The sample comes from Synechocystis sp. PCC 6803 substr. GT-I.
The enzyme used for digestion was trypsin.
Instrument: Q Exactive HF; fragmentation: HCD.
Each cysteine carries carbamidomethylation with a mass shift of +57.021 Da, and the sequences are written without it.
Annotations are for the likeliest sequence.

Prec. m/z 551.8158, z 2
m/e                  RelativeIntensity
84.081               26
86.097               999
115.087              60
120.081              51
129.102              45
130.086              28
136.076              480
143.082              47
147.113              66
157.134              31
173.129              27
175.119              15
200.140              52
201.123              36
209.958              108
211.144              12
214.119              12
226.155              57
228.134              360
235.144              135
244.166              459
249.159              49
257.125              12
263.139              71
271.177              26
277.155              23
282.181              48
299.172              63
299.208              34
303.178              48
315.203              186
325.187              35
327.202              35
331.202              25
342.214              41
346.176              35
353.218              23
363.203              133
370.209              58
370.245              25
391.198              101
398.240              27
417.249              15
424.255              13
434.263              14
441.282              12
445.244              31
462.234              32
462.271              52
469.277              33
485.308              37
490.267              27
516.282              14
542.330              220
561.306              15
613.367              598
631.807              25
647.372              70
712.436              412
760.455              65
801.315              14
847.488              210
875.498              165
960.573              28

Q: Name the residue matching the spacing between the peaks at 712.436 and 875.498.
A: The two peaks differ by 163.062; this matches tyrosine (Y), residue mass 163.063.

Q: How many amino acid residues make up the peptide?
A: The peptide is 12 residues long.

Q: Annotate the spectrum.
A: 84.081 = immonium K-NH3, 86.097 = immonium L/I, 129.102 = y1-H2O, 130.086 = y1-NH3, 136.076 = immonium Y, 147.113 = y1, 200.140 = a3, 226.155 = y2-H2O, 228.134 = b3, 235.144 = int YV-CO, 244.166 = y2, 249.159 = int LY-CO, 263.139 = int YV, 277.155 = int LY, 282.181 = int IAP, 299.172 = int AGGI, 315.203 = y3, 363.203 = a4, 391.198 = b4, 462.271 = a5, 485.308 = y5, 490.267 = b5, 542.330 = y6, 561.306 = b6, 613.367 = y7, 712.436 = y8, 875.498 = y9

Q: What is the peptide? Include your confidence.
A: GGLYVAGGIAPK
Probability correct: 99%